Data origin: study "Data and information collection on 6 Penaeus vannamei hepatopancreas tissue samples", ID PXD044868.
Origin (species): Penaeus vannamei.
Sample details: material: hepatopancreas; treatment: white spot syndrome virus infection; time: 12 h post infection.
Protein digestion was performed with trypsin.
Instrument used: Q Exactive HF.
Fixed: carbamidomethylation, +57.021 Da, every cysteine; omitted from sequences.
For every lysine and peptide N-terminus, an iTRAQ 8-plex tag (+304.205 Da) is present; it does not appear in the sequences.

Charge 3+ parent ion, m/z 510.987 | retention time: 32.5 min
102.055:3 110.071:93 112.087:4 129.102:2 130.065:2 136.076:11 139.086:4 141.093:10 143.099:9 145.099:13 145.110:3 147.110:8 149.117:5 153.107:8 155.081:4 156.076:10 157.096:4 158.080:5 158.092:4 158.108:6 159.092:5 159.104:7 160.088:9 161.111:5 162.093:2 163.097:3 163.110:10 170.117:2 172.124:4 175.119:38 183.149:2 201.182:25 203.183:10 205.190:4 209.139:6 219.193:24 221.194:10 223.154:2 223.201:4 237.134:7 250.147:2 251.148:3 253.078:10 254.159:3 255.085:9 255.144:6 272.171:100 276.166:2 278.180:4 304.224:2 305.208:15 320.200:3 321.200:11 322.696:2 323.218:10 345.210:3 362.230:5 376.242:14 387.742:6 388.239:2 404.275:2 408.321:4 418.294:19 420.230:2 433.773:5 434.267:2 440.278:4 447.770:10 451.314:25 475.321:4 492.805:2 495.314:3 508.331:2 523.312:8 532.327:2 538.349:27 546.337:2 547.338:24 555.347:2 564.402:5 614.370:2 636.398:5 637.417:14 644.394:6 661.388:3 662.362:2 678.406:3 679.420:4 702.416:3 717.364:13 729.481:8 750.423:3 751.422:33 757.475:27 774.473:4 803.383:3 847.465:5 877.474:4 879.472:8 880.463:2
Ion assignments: 451.314 y1, 538.349 y2, 637.417 y3, 774.473 y4, 387.742 y4^2, 492.805 y6^2, 418.294 b1, 547.338 b2, 644.394 b3, 757.475 b4, 447.770 b5^2, 729.481 a4, 102.055 Imm-E, 110.071 Imm-H
Possible sequences:
1. LEPLHVSK (99%)
PTMs: only the fixed ones; Calculated monoisotopic mass: 1529.9391 Da; Intensity explained: 29%; Cleavages seen: 7 of 7; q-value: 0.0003; Organism: Penaeus vannamei; Neutral mass: 1529.939 Da; Residues whose order the peaks leave open: none